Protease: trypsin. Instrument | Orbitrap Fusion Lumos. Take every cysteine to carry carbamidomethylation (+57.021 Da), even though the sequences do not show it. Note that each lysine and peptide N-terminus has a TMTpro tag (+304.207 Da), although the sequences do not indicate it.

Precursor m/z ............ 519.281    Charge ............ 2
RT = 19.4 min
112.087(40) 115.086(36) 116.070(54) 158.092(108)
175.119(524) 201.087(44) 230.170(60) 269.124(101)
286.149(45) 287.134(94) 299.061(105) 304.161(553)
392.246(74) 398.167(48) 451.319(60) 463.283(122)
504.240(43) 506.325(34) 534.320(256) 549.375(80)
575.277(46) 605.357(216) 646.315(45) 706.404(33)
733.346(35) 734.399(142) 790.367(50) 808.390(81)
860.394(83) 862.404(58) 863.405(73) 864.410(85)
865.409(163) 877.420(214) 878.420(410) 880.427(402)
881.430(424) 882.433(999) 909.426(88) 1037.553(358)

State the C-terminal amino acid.
R, arginine.

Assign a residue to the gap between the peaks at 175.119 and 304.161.
Here the gap is 129.042, a match for glutamate (E) with its residue mass of 129.043.

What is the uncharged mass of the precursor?
Multiplying (m/z − 1.00728) by 2 gives a neutral mass of 1036.547 Da.

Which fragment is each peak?
  175.12 y1 +R
  304.16 y2 +E
  504.24 y4 +AE
  575.28 y5 +A
  646.32 y6 +A
  392.25 b1 +S
  463.28 b2 +A
  534.32 b3 +A
  605.36 b4 +A
  734.40 b5 +E
  158.09 y1-NH3
  286.15 y2-H2O
  287.13 y2-NH3
  506.33 a3
  706.40 a5
  1037.55 precursor
  112.09 R-NH3 immonium

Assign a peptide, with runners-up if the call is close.
- SAAAEER, probability 0.99

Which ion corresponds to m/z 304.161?
The signal at m/z 304.161 is annotated y2: the last 2 residues (ER), charge 1+.